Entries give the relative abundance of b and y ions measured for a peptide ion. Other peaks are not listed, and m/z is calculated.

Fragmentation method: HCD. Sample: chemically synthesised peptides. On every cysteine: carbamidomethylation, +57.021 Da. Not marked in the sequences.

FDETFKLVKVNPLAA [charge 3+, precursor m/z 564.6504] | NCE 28
161.092 100 y2
263.103 46 b2
371.229 8 y4
392.145 15 b3
441.224 4 b7²⁺
493.193 14 b4
640.261 8 b5
661.361 81 b11²⁺
709.888 46 b12²⁺
715.424 12 y13²⁺
766.430 69 b13²⁺
768.356 6 b6
772.938 18 y14²⁺
801.948 21 b14²⁺
811.504 6 y8
881.440 15 b7
980.509 35 b8

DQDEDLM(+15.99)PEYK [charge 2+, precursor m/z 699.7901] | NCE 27
147.113 7 y1
244.093 47 b2
310.176 19 y2
359.120 18 b3
439.219 2 y3
456.213 2 y7²⁺
488.162 5 b4
536.271 100 y4
603.189 6 b5
642.277 1 y10²⁺
683.307 25 y5
716.273 6 b6
796.391 18 y6
863.309 8 b7
911.418 31 y7
1040.460 20 y8
1155.487 58 y9

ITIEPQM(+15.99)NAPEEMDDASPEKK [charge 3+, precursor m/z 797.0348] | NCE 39
147.113 14 y1
215.139 96 b2
275.208 56 y2
328.223 2 b3
404.250 7 y3
445.217 2 y8²⁺
457.266 12 b4
501.303 100 y4
510.737 2 y9²⁺
554.318 2 b5
588.335 32 y5
659.372 36 y6
682.377 6 b6
688.306 10 y12²⁺
723.824 2 y13²⁺
774.399 26 y7
829.412 2 b7
889.426 25 y8
1020.467 18 y9
1149.509 12 y10
1278.552 6 y11
1375.605 44 y12
1446.642 6 y13
1560.685 5 y14

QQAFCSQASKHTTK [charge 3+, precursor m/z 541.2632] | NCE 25
147.113 4 y1
248.160 2 y2
257.124 6 b2
349.208 2 y3
351.201 3 y6²⁺
386.719 4 y7²⁺
450.749 3 y8²⁺
475.230 2 b4
486.267 4 y4
494.265 26 y9²⁺
574.280 80 y10²⁺
635.261 1 b5
647.814 63 y11²⁺
683.333 100 y12²⁺
701.394 5 y6
738.338 4 b13²⁺
747.362 8 y13²⁺
772.431 7 y7
900.490 2 y8
987.522 2 y9

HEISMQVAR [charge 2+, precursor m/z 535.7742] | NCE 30
175.119 12 y1
246.156 2 y2
267.109 69 b2
345.224 2 y3
380.193 10 b3
467.225 2 b4
473.283 4 y4
598.265 2 b5
604.324 8 y5
691.356 40 y6
726.324 4 b6
804.440 100 y7
825.392 3 b7
896.429 2 b8
933.482 66 y8

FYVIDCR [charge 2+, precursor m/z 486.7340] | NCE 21
311.139 68 b2
331.668 5 y5²⁺
335.150 15 y2
410.207 18 b3
413.200 4 y6²⁺
450.177 16 y3
523.292 2 b4
563.261 49 y4
638.318 1 b5
662.329 100 y5
825.392 9 y6

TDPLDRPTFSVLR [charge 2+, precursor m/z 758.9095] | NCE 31
175.119 4 y1
488.290 11 y8²⁺
650.872 100 y11²⁺
819.472 4 y7

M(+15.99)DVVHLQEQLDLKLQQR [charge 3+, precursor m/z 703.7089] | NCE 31
175.119 28 y1
263.070 36 b2
336.711 20 y5²⁺
362.138 64 b3
393.253 60 y6²⁺
431.236 32 y3
450.767 16 y7²⁺
461.206 4 b4
484.729 8 b8²⁺
507.309 8 y8²⁺
544.320 100 y4
548.758 20 b9²⁺
598.265 4 b5
672.415 44 y5
699.889 8 y11²⁺
711.349 8 b6
756.431 36 y12²⁺
785.499 36 y6
824.960 64 y13²⁺
839.408 12 b7
874.494 48 y14²⁺
900.526 44 y7
924.029 16 y15²⁺
968.451 8 b8
1013.610 20 y8
1096.509 8 b9
1141.669 4 y9
1324.620 16 b11
1398.770 4 y11

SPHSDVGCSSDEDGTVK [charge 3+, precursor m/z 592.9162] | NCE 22
147.113 10 y1
185.092 3 b2
246.181 5 y2
312.143 2 b6²⁺
322.151 2 b3
340.654 8 b7²⁺
347.229 2 y3
382.177 6 y7²⁺
404.250 12 y4
420.669 65 b8²⁺
425.693 27 y8²⁺
464.185 37 b9²⁺
469.209 49 y9²⁺
507.701 14 b10²⁺
519.277 23 y5
524.210 5 b5
549.224 34 y10²⁺
565.214 30 b11²⁺
577.735 14 y11²⁺
623.278 27 b6
627.269 2 y12²⁺
629.736 11 b12²⁺
648.320 36 y6
680.300 45 b7
687.249 5 b13²⁺
715.760 1 b14²⁺
728.299 2 y14²⁺
763.347 100 y7
766.284 5 b15²⁺
796.828 4 y15²⁺
815.818 3 b16²⁺
840.331 41 b8
850.379 92 y8
927.362 16 b9
937.411 100 y9
1014.395 2 b10
1097.442 4 y10
1154.463 2 y11